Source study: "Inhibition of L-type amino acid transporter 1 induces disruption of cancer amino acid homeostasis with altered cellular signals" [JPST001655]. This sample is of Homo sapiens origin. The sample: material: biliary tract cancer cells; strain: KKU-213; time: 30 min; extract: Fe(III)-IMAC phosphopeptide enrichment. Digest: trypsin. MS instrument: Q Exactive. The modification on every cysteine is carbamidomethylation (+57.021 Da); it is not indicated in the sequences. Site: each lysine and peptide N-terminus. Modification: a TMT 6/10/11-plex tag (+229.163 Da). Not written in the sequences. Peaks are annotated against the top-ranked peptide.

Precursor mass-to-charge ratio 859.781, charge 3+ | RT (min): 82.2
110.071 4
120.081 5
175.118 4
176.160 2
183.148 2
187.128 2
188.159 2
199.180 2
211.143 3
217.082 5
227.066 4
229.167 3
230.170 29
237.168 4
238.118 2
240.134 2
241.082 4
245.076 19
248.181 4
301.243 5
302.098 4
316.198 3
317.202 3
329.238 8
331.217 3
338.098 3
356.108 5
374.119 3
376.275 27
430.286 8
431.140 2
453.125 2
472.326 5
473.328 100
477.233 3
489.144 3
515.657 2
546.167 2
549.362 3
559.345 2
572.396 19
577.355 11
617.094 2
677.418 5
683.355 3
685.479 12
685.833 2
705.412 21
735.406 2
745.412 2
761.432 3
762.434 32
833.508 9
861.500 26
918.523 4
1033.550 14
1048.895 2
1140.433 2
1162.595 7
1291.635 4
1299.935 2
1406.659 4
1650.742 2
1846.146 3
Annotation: 120.081 = Imm-F; 217.082 = int DE-CO; 227.066 = int DE-H2O; 230.170 = whole tag; 237.168 = y2(2+); 245.076 = int DE; 301.243 = a1; 302.098 = int GDE; 329.238 = b1; 356.108 = int DEE-H2O; 374.119 = int DEE; 376.275 = y1; 430.286 = b2; 431.140 = int GDEE; 473.328 = y2; 489.144 = int DEED; 549.362 = a3; 559.345 = b3-H2O; 572.396 = y3; 577.355 = b3; 677.418 = a4; 685.479 = y4; 705.412 = b4; 745.412 = b5-NH3; 762.434 = b5; 833.508 = a6; 861.500 = b6; 918.523 = b7; 1033.550 = b8; 1162.595 = b9; 1291.635 = b10; 1406.659 = b11; 1650.742 = b13
Suggested sequence: VTFQGVGDEEDEDEIIVPK
ID confidence: 99%
Formula: C108[13C]8H183N23[15N]2O40; Calculated mass: 2576.3263 Da; Share of listed intensity explained: 83%; Backbone bonds with an ion: 16 of 18; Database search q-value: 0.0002; Source protein: CD2 antigen cytoplasmic tail-binding protein 2 (CD2BP2, O95400); Protein positions: 6-24; Species: Homo sapiens